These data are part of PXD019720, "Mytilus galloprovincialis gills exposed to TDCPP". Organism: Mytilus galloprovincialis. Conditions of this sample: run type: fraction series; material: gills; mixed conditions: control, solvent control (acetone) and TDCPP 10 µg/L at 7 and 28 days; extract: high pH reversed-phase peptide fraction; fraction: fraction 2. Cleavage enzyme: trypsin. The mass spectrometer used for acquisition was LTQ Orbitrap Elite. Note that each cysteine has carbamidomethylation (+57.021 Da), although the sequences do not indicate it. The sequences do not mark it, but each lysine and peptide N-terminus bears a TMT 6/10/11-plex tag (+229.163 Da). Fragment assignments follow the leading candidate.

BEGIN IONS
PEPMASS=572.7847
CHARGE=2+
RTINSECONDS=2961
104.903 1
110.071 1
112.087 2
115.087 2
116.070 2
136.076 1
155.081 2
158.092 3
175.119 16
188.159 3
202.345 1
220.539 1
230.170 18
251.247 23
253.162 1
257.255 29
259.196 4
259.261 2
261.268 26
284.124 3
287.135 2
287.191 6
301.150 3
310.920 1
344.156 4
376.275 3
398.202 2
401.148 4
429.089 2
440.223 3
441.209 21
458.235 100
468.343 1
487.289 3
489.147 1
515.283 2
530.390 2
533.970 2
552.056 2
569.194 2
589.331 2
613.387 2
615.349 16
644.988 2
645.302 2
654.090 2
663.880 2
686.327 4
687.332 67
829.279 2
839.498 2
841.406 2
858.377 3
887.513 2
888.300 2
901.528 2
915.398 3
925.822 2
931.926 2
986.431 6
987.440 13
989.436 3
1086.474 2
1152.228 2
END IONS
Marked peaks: y1 +R (175.119), y4 +PGE (458.235), y5 2+ +D (287.135), y8 +PMG (858.377), b1 +G (287.191), b3 +PM (515.283), b5 +GD (687.332), b7 +PG (841.406), y1-NH3 (158.092), y3-NH3 (344.156), y4-H2O (440.223), y4-NH3 (441.209), a1 (259.196), a3 (487.289), PG internal (155.081), PGE internal (284.124), PMGD internal (401.148), imm R-NH3 (112.087), whole tag (230.170)
Peptide: GPMGDPGER, probability 0.99
Calculated mass: 1143.5545 Da | Error: +0.3 ppm | Bonds covered: 6 of 8 | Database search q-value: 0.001 | Source protein: Collagen, type IX, alpha (MGAL_10B012587, A0A8B6GDL1) | Residues: 657-665 | Stretches of unproven order: P2-M3, P6-G7